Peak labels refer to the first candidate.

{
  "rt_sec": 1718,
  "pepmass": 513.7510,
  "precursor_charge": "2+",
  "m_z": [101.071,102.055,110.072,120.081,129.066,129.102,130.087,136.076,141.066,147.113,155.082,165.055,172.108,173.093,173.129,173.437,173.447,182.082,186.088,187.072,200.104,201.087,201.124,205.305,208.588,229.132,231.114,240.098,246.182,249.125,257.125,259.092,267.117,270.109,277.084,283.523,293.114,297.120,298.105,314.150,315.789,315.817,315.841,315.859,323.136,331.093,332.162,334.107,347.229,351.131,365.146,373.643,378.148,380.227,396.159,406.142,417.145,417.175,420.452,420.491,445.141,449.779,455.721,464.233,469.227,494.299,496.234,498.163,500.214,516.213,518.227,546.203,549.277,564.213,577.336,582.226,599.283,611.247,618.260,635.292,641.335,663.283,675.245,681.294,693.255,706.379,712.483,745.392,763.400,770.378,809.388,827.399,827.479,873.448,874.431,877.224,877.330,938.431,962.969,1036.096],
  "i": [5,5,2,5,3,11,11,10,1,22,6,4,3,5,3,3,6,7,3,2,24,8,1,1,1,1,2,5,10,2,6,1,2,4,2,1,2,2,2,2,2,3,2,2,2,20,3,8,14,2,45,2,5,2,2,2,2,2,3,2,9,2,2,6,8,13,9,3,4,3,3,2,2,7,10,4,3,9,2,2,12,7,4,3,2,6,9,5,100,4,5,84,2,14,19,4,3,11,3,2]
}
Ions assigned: y1 = 147.113, y2 = 246.182, y3 = 347.229, y4 = 494.299, y5 = 641.335, y6 = 770.378, y7 = 827.399, b2 = 200.104, b3 = 257.125, y1-H2O = 129.102, y1-NH3 = 130.087, y5-CH4SO = 577.336, y6-CH4SO = 706.379, y7-CH4SO = 763.400, y7-H2O = 809.388, y8-NH3 = 938.431, y8-H2O(2+) = 469.227, b3-NH3 = 240.098, a2 = 172.108, a3 = 229.132, int. GEM(ox) = 334.107, int. M(ox)FT-H2O = 378.148, int. M(ox)FT = 396.159, immonium Q = 101.071, immonium E = 102.055, immonium F = 120.081
Interpretation: AQGEM(ox)FTVK (confident)
Modifications: oxidation on M5 | Elemental formula: C44H71N11O15S | Calculated mass: 1025.4852 Da | Error: +2.2 ppm | Share of listed intensity explained: 54% | Cleavages seen: 7 of 8 | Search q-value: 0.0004 | Taxon: Homo sapiens

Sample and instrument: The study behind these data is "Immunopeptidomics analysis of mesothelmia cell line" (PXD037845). Organism(s): Homo sapiens. Protease treatment was omitted before the peptides were measured. Mass spectrometer used: Orbitrap Fusion.